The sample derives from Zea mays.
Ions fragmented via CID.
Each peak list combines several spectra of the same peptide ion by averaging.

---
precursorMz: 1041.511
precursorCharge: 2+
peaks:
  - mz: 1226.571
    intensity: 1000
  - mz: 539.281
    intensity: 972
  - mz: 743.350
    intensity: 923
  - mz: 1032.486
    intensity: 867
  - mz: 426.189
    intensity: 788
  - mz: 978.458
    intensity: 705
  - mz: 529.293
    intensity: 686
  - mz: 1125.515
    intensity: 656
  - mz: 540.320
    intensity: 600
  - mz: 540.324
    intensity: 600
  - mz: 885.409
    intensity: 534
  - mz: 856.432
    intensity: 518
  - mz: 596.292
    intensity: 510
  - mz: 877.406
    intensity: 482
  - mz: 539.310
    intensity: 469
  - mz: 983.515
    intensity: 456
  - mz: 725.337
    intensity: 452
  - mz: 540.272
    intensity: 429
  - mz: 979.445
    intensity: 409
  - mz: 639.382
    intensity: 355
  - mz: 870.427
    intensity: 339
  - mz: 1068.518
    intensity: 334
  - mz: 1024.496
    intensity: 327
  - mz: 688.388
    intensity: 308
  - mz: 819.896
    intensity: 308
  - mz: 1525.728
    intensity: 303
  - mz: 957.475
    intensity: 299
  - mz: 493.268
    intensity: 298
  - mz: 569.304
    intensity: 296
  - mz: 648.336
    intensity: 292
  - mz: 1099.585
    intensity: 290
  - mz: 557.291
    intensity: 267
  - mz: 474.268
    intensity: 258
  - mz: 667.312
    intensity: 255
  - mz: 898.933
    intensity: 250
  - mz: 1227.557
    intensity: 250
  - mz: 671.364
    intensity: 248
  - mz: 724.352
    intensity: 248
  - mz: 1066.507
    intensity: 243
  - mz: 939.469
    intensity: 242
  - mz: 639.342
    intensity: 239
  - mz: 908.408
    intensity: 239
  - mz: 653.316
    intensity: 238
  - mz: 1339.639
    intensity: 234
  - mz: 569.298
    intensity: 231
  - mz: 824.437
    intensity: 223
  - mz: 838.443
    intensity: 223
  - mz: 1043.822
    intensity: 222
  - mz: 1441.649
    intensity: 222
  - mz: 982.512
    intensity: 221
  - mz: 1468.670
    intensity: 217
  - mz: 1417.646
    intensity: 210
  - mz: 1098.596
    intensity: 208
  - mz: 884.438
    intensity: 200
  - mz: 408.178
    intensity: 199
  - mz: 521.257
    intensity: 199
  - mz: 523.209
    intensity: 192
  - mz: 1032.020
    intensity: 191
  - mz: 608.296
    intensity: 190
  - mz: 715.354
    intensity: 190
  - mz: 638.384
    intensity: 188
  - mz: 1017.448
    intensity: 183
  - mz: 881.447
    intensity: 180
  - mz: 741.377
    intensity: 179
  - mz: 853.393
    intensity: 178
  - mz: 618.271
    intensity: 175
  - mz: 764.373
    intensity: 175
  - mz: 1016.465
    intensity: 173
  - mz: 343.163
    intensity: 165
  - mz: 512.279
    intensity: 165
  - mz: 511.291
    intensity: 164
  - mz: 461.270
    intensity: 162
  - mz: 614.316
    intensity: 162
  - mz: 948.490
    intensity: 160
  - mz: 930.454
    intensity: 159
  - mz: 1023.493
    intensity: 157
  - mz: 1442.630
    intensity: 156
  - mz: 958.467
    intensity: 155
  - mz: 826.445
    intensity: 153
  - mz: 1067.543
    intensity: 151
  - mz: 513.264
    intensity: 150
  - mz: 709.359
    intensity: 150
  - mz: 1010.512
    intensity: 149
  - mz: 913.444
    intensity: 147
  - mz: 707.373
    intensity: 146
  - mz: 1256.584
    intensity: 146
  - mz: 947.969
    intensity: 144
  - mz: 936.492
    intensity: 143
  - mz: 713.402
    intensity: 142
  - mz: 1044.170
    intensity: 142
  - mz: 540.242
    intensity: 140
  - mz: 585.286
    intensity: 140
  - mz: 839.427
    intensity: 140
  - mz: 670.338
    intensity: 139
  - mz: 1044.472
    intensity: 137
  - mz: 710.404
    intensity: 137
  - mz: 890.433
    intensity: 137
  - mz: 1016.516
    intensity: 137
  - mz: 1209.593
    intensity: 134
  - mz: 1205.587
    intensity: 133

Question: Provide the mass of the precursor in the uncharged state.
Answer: 2081.007 Da [(m/z − 1.00728) × 2].

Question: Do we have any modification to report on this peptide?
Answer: No, there is none to report.

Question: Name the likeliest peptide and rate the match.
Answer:
* EGVGTIGELTFTDNSSWIR (prob. 99%)

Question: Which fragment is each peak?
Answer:
343.163 → b4+
426.189 → b5-H2O+
474.268 → y3+
529.293 → a6+
539.281 → b6-H2O+
557.291 → b6+
596.292 → b7-H2O+
614.316 → b7+
648.336 → y5+
670.338 → y11++
715.354 → a8+
725.337 → b8-H2O+
743.350 → b8+
819.896 → y14++
838.443 → b9-H2O+
856.432 → b9+
870.427 → y15++
877.406 → y7+
890.433 → y16-NH3++
898.933 → y16++
939.469 → b10-H2O+
948.490 → y17++
957.475 → b10+
958.467 → b10+ 13C
978.458 → y8+
979.445 → y8+ 13C
1032.486 → p-H2O++
1125.515 → y9+
1205.587 → b12+
1226.571 → y10+
1227.557 → y10+ 13C
1339.639 → y11+
1417.646 → b14-NH3+
1468.670 → y12+
1525.728 → y13+

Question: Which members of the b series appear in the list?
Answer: b4, b6, b7, b8, b9, b10 and b12.

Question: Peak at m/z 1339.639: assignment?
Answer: That peak, m/z 1339.639, is y11+: the last 11 residues (LTFTDNSSWIR), charge 1+.

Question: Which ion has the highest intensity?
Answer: The m/z 1226.571 peak is y10+, meaning the last 10 residues (TFTDNSSWIR), charge 1+.